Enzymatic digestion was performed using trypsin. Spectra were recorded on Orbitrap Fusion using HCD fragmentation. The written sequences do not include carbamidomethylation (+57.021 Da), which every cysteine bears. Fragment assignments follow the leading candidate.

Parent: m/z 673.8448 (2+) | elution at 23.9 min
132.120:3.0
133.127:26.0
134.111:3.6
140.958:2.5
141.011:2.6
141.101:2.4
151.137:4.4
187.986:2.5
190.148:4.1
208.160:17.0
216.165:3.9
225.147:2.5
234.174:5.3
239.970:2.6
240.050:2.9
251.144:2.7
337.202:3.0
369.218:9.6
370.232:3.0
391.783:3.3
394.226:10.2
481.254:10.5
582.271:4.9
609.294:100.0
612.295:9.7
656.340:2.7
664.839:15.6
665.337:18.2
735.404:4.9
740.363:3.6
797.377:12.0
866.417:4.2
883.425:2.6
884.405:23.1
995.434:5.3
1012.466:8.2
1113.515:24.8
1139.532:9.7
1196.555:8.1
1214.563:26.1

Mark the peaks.
151.137: y1, 208.160: y2, 337.202: y3, 394.226: y4, 481.254: y5, 612.295: y6, 740.363: y7, 797.377: y8, 884.405: y9, 1012.466: y10, 1113.515: y11, 1214.563: y12, 234.174: b2, 735.404: b7, 1139.532: b11, 1196.555: b12, 133.127: y1-H2O, 134.111: y1-NH3, 190.148: y2-H2O, 995.434: y10-NH3, 216.165: b2-H2O, 664.839: precursor-H2O++, 665.337: precursor-NH3++

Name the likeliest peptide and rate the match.
K[+4.0251]TTQSGQMSGEGK[+4.0251] (high)

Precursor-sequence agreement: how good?
With a calculated m/z of 673.8446, the error comes to +0.2 ppm.